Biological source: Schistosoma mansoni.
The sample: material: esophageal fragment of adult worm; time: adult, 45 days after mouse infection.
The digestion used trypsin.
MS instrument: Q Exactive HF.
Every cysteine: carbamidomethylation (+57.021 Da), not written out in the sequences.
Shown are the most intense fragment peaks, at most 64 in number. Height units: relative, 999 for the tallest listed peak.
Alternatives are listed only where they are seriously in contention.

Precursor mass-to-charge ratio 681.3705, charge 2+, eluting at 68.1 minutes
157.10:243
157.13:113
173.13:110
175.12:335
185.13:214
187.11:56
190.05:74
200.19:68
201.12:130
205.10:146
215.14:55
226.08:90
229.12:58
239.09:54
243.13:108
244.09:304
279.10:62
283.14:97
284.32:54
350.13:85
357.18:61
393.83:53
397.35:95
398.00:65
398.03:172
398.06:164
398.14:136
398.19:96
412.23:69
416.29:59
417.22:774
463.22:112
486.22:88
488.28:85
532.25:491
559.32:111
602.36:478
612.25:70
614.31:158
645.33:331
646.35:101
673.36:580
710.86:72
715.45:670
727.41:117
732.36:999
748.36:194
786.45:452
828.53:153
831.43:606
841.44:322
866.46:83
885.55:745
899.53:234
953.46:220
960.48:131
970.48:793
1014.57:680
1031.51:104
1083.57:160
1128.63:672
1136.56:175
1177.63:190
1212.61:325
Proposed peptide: LAYDLLNAALER
ID confidence: 99%
Modifications: none; Elemental formula: C61H100N16O19; Theoretical neutral mass: 1360.7351 Da; Backbone bonds with an ion: 8 of 11; Measured neutral mass: 1360.726 Da
Interpreted peaks:
a(2)+: 157.13
y(1)+: 175.12
b(2)+: 185.13
internal AYD: 350.13
b(4)+: 463.22
y(4)+: 488.28
y(5)+: 559.32
y(6)+: 673.36
y(7)+: 786.45
y(8)+: 899.53
y(9)+: 1014.57
y(10)+: 1177.63
Apparently also in the isolation window: KLEQDINELEVSLDGANR, charge 3, m/z 681.68; its peaks: y(4)+ 417.22, y(5)+ 532.25, b(5)+ 614.31, y(6)+ 645.33, y(7)+ 732.36, y(8)+ 831.43, b(7)+ 841.44, y(9)+ 960.48, b(8)+ 970.48, b(10)+ 1212.61